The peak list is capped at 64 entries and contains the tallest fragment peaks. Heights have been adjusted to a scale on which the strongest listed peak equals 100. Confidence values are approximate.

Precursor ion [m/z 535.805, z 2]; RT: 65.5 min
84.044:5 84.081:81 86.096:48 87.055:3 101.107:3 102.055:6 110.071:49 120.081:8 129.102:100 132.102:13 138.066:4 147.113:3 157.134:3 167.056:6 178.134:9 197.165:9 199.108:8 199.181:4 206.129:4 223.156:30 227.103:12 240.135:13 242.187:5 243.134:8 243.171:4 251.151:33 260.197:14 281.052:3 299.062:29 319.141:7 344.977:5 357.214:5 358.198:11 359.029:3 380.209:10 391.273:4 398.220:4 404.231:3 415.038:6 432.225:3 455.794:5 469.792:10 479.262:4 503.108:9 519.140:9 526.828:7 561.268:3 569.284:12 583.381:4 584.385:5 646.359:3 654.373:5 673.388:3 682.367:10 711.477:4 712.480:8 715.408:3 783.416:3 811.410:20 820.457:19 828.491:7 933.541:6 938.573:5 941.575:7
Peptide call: HLFGNLEKL [0.99]
Formula: C50H79N13O13
Theoretical neutral mass: 1069.5920 Da
Bonds covered: 7 of 8
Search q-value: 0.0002
Protein: Puratrophin-1 (PLEKHG4, Q58EX7)
Neutral mass: 1069.595 Da
Order not shown by the fragments: G4-N5
Peak labels:
ion	m/z
imm. E-H2O	84.044
imm. K-NH3	84.081
imm. L/I	86.096
imm. N	87.055
imm. K	101.107
imm. E	102.055
imm. H	110.071
imm. F	120.081
y1+	132.102
a2+	223.156
y2-H2O+	242.187
y2-NH3+	243.171
b2+	251.151
y2+	260.197
int. FGN	319.141
b3-H2O+	380.209
b3+	398.220
int. LFGN	432.225
b5+	569.284
a6+	654.373
y6+	673.388
b6+	682.367
a7+	783.416
b7+	811.410
y7+	820.457
y8+	933.541

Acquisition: Sample from Homo sapiens. Sample details: run type: fraction series; strain: SK-N-MC expressing HLA-A*02:01; material: cells; health: Ewing sarcoma; treatment: interferon gamma; dose: 100 IU/mL; time: 24 h; extract: HLA class I peptides (bb7.2 immunoprecipitation); fraction: 5. Take into account that no protease digestion was applied to these peptides. Mass spectrometer Orbitrap Fusion, fragmentation HCD.